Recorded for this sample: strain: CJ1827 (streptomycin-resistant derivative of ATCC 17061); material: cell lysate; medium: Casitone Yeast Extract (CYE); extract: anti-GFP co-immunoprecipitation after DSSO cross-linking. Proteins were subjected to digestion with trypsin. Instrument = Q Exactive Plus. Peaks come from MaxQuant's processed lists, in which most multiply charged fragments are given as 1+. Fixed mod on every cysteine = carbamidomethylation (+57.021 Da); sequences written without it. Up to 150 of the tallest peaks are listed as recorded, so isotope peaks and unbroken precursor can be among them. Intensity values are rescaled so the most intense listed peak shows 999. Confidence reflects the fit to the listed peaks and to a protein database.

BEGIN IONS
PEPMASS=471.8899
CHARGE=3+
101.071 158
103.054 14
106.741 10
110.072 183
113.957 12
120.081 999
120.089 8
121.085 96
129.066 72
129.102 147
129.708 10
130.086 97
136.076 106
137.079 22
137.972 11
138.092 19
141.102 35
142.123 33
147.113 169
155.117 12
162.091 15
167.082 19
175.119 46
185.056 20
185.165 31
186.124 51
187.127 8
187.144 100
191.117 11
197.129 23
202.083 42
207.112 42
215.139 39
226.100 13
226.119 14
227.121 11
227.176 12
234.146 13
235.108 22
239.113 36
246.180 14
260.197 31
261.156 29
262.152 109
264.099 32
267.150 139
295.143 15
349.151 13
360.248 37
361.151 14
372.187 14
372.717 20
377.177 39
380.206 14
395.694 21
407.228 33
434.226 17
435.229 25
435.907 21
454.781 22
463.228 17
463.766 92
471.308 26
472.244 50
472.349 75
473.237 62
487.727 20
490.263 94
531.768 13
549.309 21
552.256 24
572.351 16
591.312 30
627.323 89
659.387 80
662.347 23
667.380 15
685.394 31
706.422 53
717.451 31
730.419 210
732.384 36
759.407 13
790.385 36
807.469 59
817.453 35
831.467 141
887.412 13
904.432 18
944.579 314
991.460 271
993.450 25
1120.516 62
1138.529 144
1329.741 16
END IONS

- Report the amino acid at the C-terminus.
  Lysine [K].

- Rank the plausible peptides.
  #1 GAFFSNYHTQNK	very high, 99%

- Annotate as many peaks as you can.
  y1 = 147.113 | y2 = 261.156 | y4 = 490.263 | y5 = 627.323 | y6 = 790.385 | y6^2 = 395.694 | y7 = 904.432 | y8 = 991.460 | y9 = 1138.529 | b2 = 129.066 | y1-H2O = 129.102 | y1-NH3 = 130.086 | y3-NH3 = 372.187 | y9-H2O = 1120.516 | a2 = 101.071 | internal SN = 202.083 | internal FS-CO = 207.112 | internal FS = 235.108 | internal HT = 239.113 | internal FF-CO = 267.150 | internal FF = 295.143 | internal FSN = 349.151 | imm H = 110.072 | imm F = 120.081 | imm Y = 136.076 | imm F+i = 121.085 | imm Y+i = 137.079